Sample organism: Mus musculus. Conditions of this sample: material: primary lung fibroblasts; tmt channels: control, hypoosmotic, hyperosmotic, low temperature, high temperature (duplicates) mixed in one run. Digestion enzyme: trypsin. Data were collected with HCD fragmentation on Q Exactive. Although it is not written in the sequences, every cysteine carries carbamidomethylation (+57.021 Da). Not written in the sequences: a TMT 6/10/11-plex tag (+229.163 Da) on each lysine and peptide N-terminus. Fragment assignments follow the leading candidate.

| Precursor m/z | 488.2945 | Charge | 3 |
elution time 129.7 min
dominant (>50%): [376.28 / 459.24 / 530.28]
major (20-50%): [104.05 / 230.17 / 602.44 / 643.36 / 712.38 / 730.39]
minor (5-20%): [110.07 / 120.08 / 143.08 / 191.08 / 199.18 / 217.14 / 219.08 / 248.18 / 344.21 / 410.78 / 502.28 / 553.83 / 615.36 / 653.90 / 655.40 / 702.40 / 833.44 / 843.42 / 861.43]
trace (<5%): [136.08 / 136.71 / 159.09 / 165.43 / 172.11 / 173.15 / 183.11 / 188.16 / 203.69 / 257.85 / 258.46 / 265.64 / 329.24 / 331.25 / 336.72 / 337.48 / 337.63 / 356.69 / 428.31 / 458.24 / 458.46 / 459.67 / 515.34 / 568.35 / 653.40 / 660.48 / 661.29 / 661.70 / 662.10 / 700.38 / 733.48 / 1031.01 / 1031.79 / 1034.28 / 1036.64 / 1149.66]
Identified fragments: {"376.28": "y1", "602.44": "y3", "733.48": "y4", "344.21": "b1", "459.24": "b2", "530.28": "b3", "643.36": "b4", "730.39": "b5", "861.43": "b6", "712.38": "b5-H2O", "843.42": "b6-H2O", "502.28": "a3", "615.36": "a4", "702.40": "a5", "833.44": "a6", "191.08": "internal SM-CO", "219.08": "internal SM", "104.05": "immonium M", "230.17": "intact tag"}
Peptide call: NDALSMIIK
Certainty: 0.99
Modified residues: only the fixed ones; Monoisotopic mass: 1461.8631 Da; Mass error: -1.0 ppm; Matched intensity: 72%; Bond coverage: 7 of 8; Species: Mus musculus; Order not fixed by the main ion series: none